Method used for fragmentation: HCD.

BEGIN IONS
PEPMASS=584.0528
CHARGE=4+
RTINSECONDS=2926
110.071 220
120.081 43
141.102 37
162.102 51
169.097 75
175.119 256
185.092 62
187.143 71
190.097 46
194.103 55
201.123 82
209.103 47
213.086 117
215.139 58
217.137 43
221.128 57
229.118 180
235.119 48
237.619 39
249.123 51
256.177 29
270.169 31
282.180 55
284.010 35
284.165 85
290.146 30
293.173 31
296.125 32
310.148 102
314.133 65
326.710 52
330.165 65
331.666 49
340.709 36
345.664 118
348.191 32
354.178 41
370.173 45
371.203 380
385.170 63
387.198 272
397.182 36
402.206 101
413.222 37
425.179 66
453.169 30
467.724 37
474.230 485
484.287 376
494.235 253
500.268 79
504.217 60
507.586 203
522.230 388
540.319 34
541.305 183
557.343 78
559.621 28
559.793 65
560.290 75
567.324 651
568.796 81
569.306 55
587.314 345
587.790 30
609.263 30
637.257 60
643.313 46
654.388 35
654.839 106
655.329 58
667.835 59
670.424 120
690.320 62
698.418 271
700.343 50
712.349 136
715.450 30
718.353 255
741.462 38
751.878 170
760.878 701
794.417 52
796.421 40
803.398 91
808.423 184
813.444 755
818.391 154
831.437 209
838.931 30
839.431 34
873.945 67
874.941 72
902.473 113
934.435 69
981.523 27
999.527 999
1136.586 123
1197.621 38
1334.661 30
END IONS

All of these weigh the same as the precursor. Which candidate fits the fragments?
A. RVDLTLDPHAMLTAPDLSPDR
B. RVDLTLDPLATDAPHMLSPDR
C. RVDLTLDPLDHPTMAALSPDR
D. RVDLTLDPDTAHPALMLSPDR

Option: D; peptide: RVDLTLDPDTAHPALMLSPDR.

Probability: 99%
Peak annotations: imm H at 110.071 | b2-17^2 at 120.081 | int. PA-28 at 141.102 | int. PA at 169.097 | y1 at 175.119 | int. SP at 185.092 | int. LT-28 at 187.143 | y3^2 at 194.103 | int. LS at 201.123 | int. AH at 209.103 | int. DP at 213.086 | int. LT at 215.139 | int. DL at 229.118 | int. HP at 235.119 | y4^2 at 237.619 | b2 at 256.177 | int. PAL at 282.180 | b5-18^2 at 284.165 | y2 at 290.146 | b5^2 at 293.173 | int. PDT-18 at 296.125 | int. TAH at 310.148 | int. PDT at 314.133 | int. DLT at 330.165 | b6-18^2 at 340.709 | b3-17 at 354.178 | y3-17 at 370.173 | b3 at 371.203 | int. PDTA at 385.170 | y3 at 387.198 | int. PALM at 413.222 | int. DTAH at 425.179 | y4 at 474.230 | b4 at 484.287 | y9^2 at 500.268 | y14^3 at 507.586 | int. PDTAH at 522.230 | y10-18^2 at 559.793 | y10-18^2 M+1 at 560.290 | b5-18 at 567.324 | y10^2 at 568.796 | y5-18 at 569.306 | y5 at 587.314 | y12^2 at 654.839 | b12^2 at 667.835 | a6 at 670.424 | b6 at 698.418 | y6-18 at 700.343 | y13^2 at 712.349 | y6 at 718.353 | b14^2 at 751.878 | y14^2 at 760.878 | b7-17 at 796.421 | b15^2 at 808.423 | b7 at 813.444 | y15^2 at 818.391 | y7 at 831.437 | b16^2 at 873.945 | y16^2 at 874.941 | y8 at 902.473 | y9-18 at 981.523 | y9 at 999.527 | y10 at 1136.586 | b12 at 1334.661